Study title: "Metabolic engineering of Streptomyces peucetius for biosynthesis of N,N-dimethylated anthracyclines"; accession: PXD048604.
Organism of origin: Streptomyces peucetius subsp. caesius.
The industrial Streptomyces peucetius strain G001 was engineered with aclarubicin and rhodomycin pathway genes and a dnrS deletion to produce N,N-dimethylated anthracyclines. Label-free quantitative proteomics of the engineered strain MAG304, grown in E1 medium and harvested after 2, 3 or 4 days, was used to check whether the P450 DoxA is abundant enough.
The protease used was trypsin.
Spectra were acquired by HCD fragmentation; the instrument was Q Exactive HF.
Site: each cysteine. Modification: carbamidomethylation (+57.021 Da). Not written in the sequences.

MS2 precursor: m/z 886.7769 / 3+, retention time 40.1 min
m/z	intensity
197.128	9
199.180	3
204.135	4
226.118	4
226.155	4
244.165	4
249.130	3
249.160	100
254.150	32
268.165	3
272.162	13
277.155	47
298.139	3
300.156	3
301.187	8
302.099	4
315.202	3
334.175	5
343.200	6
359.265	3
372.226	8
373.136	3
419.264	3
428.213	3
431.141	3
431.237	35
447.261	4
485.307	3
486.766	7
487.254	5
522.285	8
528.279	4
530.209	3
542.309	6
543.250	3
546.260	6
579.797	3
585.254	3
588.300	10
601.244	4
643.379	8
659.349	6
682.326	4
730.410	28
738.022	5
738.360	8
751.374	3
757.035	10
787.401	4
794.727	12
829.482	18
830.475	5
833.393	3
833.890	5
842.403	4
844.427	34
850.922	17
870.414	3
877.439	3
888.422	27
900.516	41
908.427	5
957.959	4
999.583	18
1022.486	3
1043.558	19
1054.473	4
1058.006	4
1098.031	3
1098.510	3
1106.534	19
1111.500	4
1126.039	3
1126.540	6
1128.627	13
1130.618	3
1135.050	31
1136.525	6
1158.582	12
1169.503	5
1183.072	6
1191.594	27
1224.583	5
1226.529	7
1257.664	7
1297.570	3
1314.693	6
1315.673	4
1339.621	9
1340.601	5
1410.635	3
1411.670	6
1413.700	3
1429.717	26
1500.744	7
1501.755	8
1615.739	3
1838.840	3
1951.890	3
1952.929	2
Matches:
1. YILGPAEVDGRDVDDAKGQLDQQR: very strong
Calculated mass: 2657.3045 Da | Matched intensity: 52% | Backbone bonds with an ion: 16 of 23 | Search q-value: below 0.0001 | Measured neutral mass: 2657.309 Da | Order not fixed by the main ion series: Y1-I2, G10-D14, Q22-R24
Fragment assignments: internal GPA (226.118), a2 (249.160), internal LGP (268.165), b2 (277.155), internal PAE (298.139), internal AEV (300.156), internal DDA (302.099), b3-H2O (372.226), a4 (419.264), y3 (431.237), b4 (447.261), y8++ (486.766), y9++ (522.285), y4 (546.260), y10++ (579.797), y5 (659.349), y21+++ (757.035), y6 (787.401), y22+++ (794.727), y15-NH3++ (842.403), y7 (844.427), y15++ (850.922), y16++ (908.427), y17++ (957.959), y18++ (1022.486), y9 (1043.558), y19++ (1058.006), y20-NH3++ (1098.031), y20++ (1106.534), y21-H2O++ (1126.039), y21-NH3++ (1126.540), y21++ (1135.050), y10 (1158.582), y22-NH3++ (1183.072), y22++ (1191.594), b14 (1500.744), b14 M+1 (1501.755), b15 (1615.739)